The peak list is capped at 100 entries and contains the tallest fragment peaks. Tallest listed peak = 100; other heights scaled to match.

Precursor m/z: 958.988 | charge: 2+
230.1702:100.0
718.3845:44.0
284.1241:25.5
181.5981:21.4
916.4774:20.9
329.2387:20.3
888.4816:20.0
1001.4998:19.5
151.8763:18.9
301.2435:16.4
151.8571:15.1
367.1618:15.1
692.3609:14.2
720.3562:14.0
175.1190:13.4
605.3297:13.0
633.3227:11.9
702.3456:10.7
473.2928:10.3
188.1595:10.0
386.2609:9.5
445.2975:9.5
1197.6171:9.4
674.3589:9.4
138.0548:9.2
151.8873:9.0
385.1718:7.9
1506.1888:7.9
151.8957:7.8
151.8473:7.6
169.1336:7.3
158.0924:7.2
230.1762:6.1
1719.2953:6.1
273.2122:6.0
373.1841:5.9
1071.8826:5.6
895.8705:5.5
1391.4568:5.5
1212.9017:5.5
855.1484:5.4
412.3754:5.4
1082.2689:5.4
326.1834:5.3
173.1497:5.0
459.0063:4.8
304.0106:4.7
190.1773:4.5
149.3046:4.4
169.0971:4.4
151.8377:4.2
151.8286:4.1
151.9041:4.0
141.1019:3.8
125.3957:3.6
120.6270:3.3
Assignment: [+229.1629]-VGSC[+57.0215]SPVPADTVQTGGR
Est. probability: 99%
Other contenders: n/a
PTMs: a TMT 6/10/11-plex tag on the N-terminus and carbamidomethylation on C4
Formula: C76[13C]4H134N23[15N]O28S
Backbone bonds with an ion: 8 of 16
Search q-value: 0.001
Peak labels: [(175.1190, "y1"), (718.3845, "y7"), (1001.4998, "y10"), (1197.6171, "y12"), (329.2387, "b1"), (386.2609, "b2"), (473.2928, "b3"), (633.3227, "b4"), (720.3562, "b5"), (916.4774, "b7"), (158.0924, "y1-NH3"), (373.1841, "y4-NH3"), (702.3456, "b5-H2O"), (301.2435, "a1"), (445.2975, "a3"), (605.3297, "a4"), (692.3609, "a5"), (888.4816, "a7"), (284.1241, "int PAD"), (385.1718, "int PADT"), (230.1702, "intact tag")]

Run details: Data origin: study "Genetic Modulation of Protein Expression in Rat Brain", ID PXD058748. The material is from Rattus norvegicus. Sample conditions: material: whole brain. Protein digestion was performed with trypsin. Fragmentation: HCD; instrument: Orbitrap Fusion.